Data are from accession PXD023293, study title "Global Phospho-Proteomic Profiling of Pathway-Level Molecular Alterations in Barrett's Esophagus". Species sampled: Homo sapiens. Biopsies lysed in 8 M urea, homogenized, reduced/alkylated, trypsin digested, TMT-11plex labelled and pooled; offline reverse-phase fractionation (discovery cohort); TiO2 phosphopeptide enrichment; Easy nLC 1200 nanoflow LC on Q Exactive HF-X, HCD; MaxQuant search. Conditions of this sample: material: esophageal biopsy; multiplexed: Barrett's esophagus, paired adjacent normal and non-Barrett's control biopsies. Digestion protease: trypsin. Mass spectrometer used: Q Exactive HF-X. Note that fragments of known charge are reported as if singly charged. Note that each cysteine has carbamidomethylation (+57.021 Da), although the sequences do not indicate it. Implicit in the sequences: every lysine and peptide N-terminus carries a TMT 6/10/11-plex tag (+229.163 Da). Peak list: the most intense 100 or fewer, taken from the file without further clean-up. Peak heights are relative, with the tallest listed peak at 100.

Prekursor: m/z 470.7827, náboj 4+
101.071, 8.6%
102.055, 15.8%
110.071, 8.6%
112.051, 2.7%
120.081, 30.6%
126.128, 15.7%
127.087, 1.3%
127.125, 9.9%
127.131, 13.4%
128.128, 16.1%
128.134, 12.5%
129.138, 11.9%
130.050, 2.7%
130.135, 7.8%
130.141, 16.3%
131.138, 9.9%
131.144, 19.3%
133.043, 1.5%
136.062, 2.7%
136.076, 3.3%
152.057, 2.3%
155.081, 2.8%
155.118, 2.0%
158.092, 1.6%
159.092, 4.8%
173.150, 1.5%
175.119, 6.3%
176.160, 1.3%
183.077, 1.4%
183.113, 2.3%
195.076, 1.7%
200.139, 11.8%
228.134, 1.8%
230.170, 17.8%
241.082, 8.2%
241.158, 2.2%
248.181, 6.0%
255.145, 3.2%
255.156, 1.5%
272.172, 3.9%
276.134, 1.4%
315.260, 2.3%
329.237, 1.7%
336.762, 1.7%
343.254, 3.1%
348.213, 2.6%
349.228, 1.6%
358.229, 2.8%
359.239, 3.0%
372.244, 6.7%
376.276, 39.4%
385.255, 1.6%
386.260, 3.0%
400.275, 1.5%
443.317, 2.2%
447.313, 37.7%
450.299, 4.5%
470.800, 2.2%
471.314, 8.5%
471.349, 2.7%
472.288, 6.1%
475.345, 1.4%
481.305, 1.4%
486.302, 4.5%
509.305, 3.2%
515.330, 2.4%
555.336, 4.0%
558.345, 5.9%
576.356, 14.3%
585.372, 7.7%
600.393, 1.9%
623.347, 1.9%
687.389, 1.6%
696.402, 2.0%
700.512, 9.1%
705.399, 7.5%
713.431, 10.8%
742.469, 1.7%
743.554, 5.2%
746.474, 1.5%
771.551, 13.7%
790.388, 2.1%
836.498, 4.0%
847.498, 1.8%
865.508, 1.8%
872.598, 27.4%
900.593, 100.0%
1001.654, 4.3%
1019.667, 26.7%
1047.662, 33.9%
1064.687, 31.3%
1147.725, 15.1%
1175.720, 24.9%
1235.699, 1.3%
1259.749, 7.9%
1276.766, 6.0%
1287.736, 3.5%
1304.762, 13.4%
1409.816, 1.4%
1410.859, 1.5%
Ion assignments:
  376.28 y1
  447.31 y2
  576.36 y3
  705.40 y4
  343.25 b1
  700.51 b2
  771.55 b3
  900.59 b4
  1047.66 b5
  1175.72 b6
  1304.76 b7
  558.35 y3-18
  687.39 y4-18
  515.33 b5-18^2
  1287.74 b7-17
  315.26 a1
  743.55 a3
  872.60 a4
  1019.67 a5
  1147.73 a6
  1276.77 a7
  276.13 int FQ
  101.07 immonium Q
  102.06 immonium E
  120.08 immonium F
  230.17 tag ion
  126.13 reporter
  127.13 reporter
  127.13 reporter
  128.13 reporter
  128.13 reporter
  129.14 reporter
  130.14 reporter
  130.14 reporter
  131.14 reporter
  131.14 reporter
Candidate peptides:
* LKAEFQEEAK 99%
Formula: C77[13C]12H145N16[15N]3O24 | Monoisotopic mass: 1879.1023 Da | Intensity explained: 71% | Backbone bonds with an ion: 9 of 9 | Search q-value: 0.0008 | From protein: Desmoplakin (DSP, P15924) | Neutral mass: 1879.102 Da